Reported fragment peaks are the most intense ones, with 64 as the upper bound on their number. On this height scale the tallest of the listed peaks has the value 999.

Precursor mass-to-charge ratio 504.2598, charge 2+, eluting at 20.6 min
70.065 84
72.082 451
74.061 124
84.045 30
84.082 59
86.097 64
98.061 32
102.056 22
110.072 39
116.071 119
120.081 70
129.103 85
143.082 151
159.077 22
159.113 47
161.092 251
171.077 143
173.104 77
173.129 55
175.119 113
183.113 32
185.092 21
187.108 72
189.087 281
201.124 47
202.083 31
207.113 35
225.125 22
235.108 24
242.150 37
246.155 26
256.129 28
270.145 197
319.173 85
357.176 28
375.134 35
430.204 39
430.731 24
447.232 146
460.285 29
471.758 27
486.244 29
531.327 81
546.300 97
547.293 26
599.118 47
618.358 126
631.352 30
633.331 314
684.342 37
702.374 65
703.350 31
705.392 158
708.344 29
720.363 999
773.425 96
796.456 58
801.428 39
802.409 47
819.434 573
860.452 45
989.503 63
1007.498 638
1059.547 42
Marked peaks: {"y1 +R": 175.119, "y2 +A": 246.155, "y4 +TI": 460.285, "y5 +A": 531.327, "y6 +S": 618.358, "y7 +S": 705.392, "y8 +N": 819.434, "b2 +TS": 189.087, "y8-H2O": 801.428, "y8-NH3": 802.409, "b2-H2O": 171.077, "a1": 74.061, "a2": 161.092, "imm(L/I)": 86.097}
Suggested sequence: TSNSSATIAR, probability 98%
PTMs: none; Formula: C39H70N14O17; Monoisotopic mass: 1006.5043 Da; Mass error: +0.7 ppm; Matched intensity: 29%; Bond coverage: 7 of 9; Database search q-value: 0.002; Protein: Double-stranded RNA-binding protein Staufen homolog 2 (STAU2, Q9NUL3); Organism: Homo sapiens; Precursor neutral mass: 1006.505 Da

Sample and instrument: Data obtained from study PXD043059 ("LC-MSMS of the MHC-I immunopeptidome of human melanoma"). Sample origin: Homo sapiens. Tissue or cell lysis in CHAPS buffer, MHC I immunoprecipitation with W6/32 antibody beads, acid elution, C18 stage-tip peptide isolation; nanoLC-MS/MS on Orbitrap (Q Exactive HF / HF-X), positive mode, data-dependent acquisition. The peptides went into the measurement without being digested by a protease.